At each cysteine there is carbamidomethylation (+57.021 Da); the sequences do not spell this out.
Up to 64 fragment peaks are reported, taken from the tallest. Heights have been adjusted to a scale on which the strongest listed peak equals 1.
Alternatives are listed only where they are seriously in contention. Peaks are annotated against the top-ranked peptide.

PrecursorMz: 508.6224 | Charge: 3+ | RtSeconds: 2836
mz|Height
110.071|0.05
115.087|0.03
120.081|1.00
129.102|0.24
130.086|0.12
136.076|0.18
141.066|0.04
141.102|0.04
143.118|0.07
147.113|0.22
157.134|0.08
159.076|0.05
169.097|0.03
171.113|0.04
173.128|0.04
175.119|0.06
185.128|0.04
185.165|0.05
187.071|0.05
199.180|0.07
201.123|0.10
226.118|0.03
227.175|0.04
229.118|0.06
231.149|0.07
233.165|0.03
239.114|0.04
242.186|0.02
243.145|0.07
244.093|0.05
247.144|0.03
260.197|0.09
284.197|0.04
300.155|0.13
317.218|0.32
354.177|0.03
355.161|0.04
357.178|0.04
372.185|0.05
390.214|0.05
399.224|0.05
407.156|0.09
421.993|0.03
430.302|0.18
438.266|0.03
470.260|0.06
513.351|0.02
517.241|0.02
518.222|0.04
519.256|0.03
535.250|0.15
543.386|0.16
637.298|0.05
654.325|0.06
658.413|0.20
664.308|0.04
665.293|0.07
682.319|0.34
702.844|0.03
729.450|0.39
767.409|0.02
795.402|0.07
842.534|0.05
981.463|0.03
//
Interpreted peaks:
120.081	Imm-F
729.450	y7
682.319	b5
317.218	y3
129.102	y1-H2O
147.113	y1
658.413	y6
136.076	Imm-Y
430.302	y4
543.386	y5
535.250	b4
300.155	internal IAD
130.086	y1-NH3
201.123	internal DL-CO
407.156	internal NEY
260.197	y2
157.134	internal IA-CO
143.118	internal IG-CO
665.293	b5-NH3
795.402	b6
243.145	b2
199.180	internal LI-CO
654.325	a5
229.118	internal DL
842.534	y8
244.093	internal NE
399.224	internal DLIG
372.185	b3
159.076	internal AD-CO
187.071	internal AD
227.175	internal LI
664.308	b5-H2O
185.128	internal IA
518.222	b4-NH3
355.161	b3-NH3
171.113	internal IG
284.197	internal LIG
981.463	b8
226.118	b2-NH3
354.177	b3-H2O
517.241	b4-H2O
767.409	a6
242.186	y2-H2O
Peptide: KNEYFIADLIGLK
ID confidence: 99%
Modifications: none; Monoisotopic mass: 1522.8395 Da; Precursor mass error: +3.8 ppm; Backbone bonds with an ion: 11 of 12; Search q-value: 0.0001; Taxon: Roseburia intestinalis; Observed mass: 1522.845 Da

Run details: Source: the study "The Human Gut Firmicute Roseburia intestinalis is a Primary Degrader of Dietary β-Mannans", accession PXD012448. Derived from Roseburia intestinalis L1-82. Sample details: strain: L1-82; genome: PRJNA30005; medium: YCFA with 0.5% glucose; time: mid-exponential phase. The digestion used trypsin. Acquired on Q Exactive with HCD.